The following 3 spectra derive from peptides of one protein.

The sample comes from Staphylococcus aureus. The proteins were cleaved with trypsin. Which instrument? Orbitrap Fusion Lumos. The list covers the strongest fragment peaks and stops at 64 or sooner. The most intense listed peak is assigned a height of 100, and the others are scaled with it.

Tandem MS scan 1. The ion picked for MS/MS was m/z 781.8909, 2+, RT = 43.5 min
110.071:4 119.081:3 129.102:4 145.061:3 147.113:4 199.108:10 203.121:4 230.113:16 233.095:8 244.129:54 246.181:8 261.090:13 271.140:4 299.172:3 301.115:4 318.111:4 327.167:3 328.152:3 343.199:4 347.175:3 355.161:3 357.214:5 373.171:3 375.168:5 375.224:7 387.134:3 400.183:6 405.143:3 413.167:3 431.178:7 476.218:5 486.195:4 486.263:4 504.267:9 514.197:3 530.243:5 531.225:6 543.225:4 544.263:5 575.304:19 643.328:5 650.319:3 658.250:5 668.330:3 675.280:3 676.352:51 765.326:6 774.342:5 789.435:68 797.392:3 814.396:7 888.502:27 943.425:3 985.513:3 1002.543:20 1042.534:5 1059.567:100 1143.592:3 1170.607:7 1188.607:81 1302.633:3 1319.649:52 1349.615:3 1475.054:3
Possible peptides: {"SGVMEGNVITAEEVK": "99%"}
Annotated peaks:
147.113 → y1
246.181 → y2
375.224 → y3
504.267 → y4
575.304 → y5
676.352 → y6
789.435 → y7
888.502 → y8
1002.543 → y9
1059.567 → y10
1188.607 → y11
1319.649 → y12
145.061 → b2
244.129 → b3
375.168 → b4
675.280 → b7
774.342 → b8
129.102 → y1-H2O
357.214 → y3-H2O
985.513 → y9-NH3
1042.534 → y10-NH3
1170.607 → y11-H2O
1302.633 → y12-NH3
543.225 → b6-H2O
658.250 → b7-NH3
347.175 → a4
233.095 → int ME-CO
261.090 → int ME
271.140 → int GNV
301.115 → int EGN
318.111 → int MEG
400.183 → int EGNV
431.178 → int TAEE

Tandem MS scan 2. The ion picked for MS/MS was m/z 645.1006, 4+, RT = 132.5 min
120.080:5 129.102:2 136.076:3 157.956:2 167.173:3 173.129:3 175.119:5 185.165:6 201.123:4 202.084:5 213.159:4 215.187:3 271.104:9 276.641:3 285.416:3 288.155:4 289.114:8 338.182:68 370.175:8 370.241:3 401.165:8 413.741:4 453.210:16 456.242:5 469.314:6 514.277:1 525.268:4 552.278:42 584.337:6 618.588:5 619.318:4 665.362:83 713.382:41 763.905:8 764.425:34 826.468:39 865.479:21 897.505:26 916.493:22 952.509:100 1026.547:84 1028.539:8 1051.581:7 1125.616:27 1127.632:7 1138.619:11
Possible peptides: {"KQLVDEIAEVLSNSVSTVIVDYR": "99%"}
Annotated peaks:
175.119 → y1
338.182 → y2
453.210 → y3
552.278 → y4
276.641 → y4 2+
665.362 → y5
764.425 → y6
865.479 → y7
952.509 → y8
1051.581 → y9
1138.619 → y10
370.241 → b3
469.314 → b4
584.337 → b5
713.382 → b6
826.468 → b7
413.741 → b7 2+
897.505 → b8
1026.547 → b9
1125.616 → b10
763.905 → b14 2+
120.080 → b2-H2O 2+
173.129 → int LS-CO
185.165 → int LV-CO
201.123 → int LS
202.084 → int SN
213.159 → int LV
271.104 → int SNS-H2O
288.155 → int VST
289.114 → int SNS
456.242 → int QLVD
136.076 → Imm-Y

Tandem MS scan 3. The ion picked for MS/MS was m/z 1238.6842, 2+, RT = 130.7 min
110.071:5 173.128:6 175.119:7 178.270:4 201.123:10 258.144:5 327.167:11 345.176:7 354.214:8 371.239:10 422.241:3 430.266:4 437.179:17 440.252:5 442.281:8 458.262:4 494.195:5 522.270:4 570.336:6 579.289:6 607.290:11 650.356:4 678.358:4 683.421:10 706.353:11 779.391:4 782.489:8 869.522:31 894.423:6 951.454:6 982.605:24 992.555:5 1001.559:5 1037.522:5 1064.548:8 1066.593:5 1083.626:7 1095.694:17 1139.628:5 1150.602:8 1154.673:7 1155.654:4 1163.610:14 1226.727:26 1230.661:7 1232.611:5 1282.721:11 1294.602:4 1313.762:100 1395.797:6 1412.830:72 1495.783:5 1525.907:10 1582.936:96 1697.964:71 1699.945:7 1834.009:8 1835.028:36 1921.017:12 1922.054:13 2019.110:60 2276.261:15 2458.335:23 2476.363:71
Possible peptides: {"TVGSLPSHDGLVSMLLSVLQAPVR": "99%"}
Annotated peaks:
175.119 → y1
371.239 → y3
442.281 → y4
570.336 → y5
683.421 → y6
782.489 → y7
869.522 → y8
982.605 → y9
1095.694 → y10
1226.727 → y11
1313.762 → y12
1412.830 → y13
1525.907 → y14
1582.936 → y15
1697.964 → y16
1835.028 → y17
1922.054 → y18
2019.110 → y19
1066.593 → y20 2+
2276.261 → y22
201.123 → b2
258.144 → b3
345.176 → b4
458.262 → b5
894.423 → b9
951.454 → b10
1064.548 → b11
1163.610 → b12
354.214 → y3-NH3
1395.797 → y13-NH3
1001.559 → y19-NH3 2+
327.167 → b4-H2O
440.252 → b5-H2O
1232.611 → b13-H2O
173.128 → a2
430.266 → a5
2476.363 → parent
437.179 → int PSHD
110.071 → Imm-H

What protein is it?
Large ribosomal subunit protein uL10 (rplJ, P66048).

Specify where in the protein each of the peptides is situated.
KQLVDEIAEVLSNSVSTVIVDYR (9-31), SGVMEGNVITAEEVK (110-124), TVGSLPSHDGLVSMLLSVLQAPVR (125-148).

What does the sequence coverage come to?
They cover 62 of 166 residues (37%).